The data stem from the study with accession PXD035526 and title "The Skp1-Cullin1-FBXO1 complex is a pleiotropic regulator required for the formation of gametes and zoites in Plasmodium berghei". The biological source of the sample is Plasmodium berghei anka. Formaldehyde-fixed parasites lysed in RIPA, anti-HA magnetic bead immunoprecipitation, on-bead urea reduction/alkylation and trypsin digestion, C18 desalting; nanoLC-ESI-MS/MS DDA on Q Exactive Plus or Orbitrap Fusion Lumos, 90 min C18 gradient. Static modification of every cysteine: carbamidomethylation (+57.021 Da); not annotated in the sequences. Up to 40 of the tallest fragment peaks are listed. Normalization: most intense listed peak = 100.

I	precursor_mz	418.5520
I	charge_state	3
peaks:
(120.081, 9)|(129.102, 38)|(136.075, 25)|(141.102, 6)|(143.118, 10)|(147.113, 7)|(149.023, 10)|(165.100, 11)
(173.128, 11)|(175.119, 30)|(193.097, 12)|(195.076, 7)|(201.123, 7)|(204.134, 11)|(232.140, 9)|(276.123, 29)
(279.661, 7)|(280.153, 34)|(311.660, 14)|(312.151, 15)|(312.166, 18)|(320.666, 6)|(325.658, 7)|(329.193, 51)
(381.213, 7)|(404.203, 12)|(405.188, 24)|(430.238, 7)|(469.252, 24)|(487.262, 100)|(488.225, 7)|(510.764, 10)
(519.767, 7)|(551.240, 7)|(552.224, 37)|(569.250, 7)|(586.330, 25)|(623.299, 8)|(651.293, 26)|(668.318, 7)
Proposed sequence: QGVHM[Oxidation]VVGTPGR [0.99]
Modified residues: oxidation on M5; Bonds covered: 7 of 11; Stretches of unproven order: Q1-M5
Interpreted peaks: 175.119 -> y1, 232.140 -> y2, 329.193 -> y3, 165.100 -> y3(2+), 430.238 -> y4, 487.262 -> y5, 586.330 -> y6, 569.250 -> b5, 668.318 -> b6, 312.166 -> y3-NH3, 469.252 -> y5-H2O, 404.203 -> b4-H2O, 405.188 -> b4-NH3, 551.240 -> b5-H2O, 552.224 -> b5-NH3, 276.123 -> b5-H2O(2+), 651.293 -> b6-NH3, 325.658 -> b6-H2O(2+)